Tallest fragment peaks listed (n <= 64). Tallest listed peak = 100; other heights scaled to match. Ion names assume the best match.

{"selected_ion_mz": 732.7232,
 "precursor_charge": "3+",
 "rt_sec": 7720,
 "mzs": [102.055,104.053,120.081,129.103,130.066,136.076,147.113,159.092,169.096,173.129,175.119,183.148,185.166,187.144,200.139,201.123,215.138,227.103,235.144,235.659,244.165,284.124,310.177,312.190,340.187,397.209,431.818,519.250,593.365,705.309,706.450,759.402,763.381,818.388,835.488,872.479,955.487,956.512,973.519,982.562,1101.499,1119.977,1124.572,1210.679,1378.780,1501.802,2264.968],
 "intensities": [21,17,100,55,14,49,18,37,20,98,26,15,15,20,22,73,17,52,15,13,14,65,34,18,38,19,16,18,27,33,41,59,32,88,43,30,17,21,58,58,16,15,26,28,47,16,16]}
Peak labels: 102.06 [Imm-E]; 120.08 [Imm-F]; 129.10 [y1-H2O]; 136.08 [Imm-Y]; 147.11 [y1]; 169.10 [internal PA]; 173.13 [a2]; 201.12 [b2]; 227.10 [internal PE]; 284.12 [internal PAD]; 310.18 [y2]; 340.19 [internal PEI]; 397.21 [internal IPAD]; 593.37 [y5]; 705.31 [b6]; 706.45 [y6]; 818.39 [b7]; 835.49 [y7]; 982.56 [y8]; 1101.50 [b10]; 1210.68 [y10]; 1378.78 [y12]
Peptide: TVYDPEIPADIFELGLIYK
Est. probability: 99%
Calculated mass: 2195.1402 Da; Precursor error: +3.4 ppm; Backbone bonds with an ion: 11 of 18; Measured neutral mass: 2195.148 Da; Order not fixed by the main ion series: T1-V2, Y3-E6, P8-A9, G15-I17

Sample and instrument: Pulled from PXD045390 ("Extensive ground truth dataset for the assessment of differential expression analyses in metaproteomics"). The proteins had been digested by trypsin. Instrument: Orbitrap Exploris 480 (fragmentation by HCD).